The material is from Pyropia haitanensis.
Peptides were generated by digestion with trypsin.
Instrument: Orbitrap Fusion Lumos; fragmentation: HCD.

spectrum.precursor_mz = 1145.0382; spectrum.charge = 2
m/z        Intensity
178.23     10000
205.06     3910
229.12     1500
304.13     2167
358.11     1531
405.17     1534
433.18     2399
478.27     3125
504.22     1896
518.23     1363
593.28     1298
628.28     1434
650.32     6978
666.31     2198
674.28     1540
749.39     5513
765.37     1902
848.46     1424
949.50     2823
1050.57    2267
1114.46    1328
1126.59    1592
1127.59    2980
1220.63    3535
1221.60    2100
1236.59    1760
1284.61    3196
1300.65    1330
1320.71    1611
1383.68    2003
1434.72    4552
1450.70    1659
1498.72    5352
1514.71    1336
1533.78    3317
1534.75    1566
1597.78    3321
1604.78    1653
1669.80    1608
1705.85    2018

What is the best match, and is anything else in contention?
{"GM(ox)VESTAVDVSM(ox)TTVVGDTMVK": "99%"}

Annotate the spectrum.
y6 650.32 | y7 749.39 | y14 1498.72 | y14-CH4SO 1434.72 | b2 205.06 | y12-CH4SO 1220.63 | y15 1597.78 | y15-CH4SO 1533.78 | y12 1284.61 | y4 478.27 | y9 949.50 | b4 433.18 | b3 304.13 | y13 1383.68 | b7-H2O 674.28 | VE internal 229.12 | y8 848.46

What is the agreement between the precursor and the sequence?
Referenced to the computed m/z of 1145.0366, the error is +1.4 ppm.

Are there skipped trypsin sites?
Count: 0.

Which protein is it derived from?
Uncharacterized protein (I4F81_009581, A0ACC3CAQ7, Pyropia yezoensis), residues 362 to 383.